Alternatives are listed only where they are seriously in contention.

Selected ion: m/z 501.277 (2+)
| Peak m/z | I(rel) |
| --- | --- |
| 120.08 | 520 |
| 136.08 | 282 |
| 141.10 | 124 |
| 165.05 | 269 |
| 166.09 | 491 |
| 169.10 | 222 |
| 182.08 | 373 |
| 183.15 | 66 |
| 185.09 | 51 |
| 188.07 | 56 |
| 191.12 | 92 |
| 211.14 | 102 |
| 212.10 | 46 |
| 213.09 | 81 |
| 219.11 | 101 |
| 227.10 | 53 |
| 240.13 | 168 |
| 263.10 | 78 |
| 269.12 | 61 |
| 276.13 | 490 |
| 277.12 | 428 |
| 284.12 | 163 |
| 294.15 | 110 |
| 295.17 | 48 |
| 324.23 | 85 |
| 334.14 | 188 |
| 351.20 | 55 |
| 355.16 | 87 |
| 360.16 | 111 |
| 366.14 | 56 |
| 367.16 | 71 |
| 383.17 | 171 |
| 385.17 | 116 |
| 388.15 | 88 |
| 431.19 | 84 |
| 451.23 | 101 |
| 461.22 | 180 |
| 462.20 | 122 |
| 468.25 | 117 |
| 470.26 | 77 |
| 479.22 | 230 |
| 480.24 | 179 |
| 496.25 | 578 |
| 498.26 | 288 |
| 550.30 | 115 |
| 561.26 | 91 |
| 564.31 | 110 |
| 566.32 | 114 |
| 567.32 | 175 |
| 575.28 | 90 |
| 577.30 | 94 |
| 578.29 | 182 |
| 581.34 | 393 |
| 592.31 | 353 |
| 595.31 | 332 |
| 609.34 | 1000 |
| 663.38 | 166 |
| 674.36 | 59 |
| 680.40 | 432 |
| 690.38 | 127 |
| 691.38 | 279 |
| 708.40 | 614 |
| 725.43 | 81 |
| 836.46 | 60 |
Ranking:
1. LPNGNLVQF | firm
PTMs: none
Formula: C46H72N12O13
Calculated monoisotopic mass: 1000.5342 Da
Cleavages seen: 5 of 8
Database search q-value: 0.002
Observed mass: 1000.539 Da
Order taken from the database: L1-P2, N3-N5
Fragment annotation: {"y(1)": 166.09, "a(2)": 183.15, "b(2)": 211.14, "int. PNG": 269.12, "y(2)-H2O": 276.13, "y(2)-NH3": 277.12, "y(2)": 294.15, "int. PNGN": 383.17, "a(5)": 468.25, "b(5)-NH3": 479.22, "b(5)": 496.25, "a(6)": 581.34, "b(6)-NH3": 592.31, "b(6)": 609.34, "a(7)": 680.40, "b(7)-NH3": 691.38, "b(7)": 708.40, "b(8)": 836.46}

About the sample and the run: Species of origin: Homo sapiens. Cryomilled cell lysis, HLA-I immunoaffinity purification with W6/32, acid elution, RP-HPLC fractionation pooled into 9 pools, iRT peptides spiked; DDA LC-MS/MS on Q Exactive Plus. The samples were not digested with a protease.